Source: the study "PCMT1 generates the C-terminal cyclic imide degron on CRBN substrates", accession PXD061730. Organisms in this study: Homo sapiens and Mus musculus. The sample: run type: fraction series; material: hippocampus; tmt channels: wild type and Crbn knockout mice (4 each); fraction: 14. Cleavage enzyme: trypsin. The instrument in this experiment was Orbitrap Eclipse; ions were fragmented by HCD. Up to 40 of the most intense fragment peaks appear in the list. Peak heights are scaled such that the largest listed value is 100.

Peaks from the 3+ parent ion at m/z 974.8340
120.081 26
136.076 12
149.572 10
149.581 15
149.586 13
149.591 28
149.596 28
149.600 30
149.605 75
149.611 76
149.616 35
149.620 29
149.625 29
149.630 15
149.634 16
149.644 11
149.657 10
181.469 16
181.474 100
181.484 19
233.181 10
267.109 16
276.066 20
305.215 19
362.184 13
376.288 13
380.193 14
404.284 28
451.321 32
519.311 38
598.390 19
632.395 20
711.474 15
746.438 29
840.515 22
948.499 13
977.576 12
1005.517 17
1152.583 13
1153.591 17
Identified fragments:
451.321,y1 +K[+304.2071]
598.390,y2 +F
711.474,y3 +L
840.515,y4 +E
977.576,y5 +H
404.284,b1 +[+304.2071]-V
519.311,b2 +D
632.395,b3 +L
746.438,b4 +N
948.499,b6 +SN[+0.9840]
1005.517,b7 +G
1152.583,b8 +F
376.288,a1
362.184,int. ELH-H2O
380.193,int. ELH
120.081,F immonium
136.076,Y immonium
305.215,intact tag
1153.591,b8 M+1
Sequence: [+304.2071]-VDLNSN[+0.9840]GFIC[+57.0215]DYELHELFK[+304.2071], probability 98%
PTMs: a TMTpro tag on the N-terminus, deamidation on N6, carbamidomethylation on C10 and a TMTpro tag on K19; Elemental formula: C120[13C]14H202N26[15N]4O40S; Theoretical neutral mass: 2921.4766 Da; Mass error: +1.2 ppm; Bond coverage: 12 of 18; Precursor neutral mass: 2921.480 Da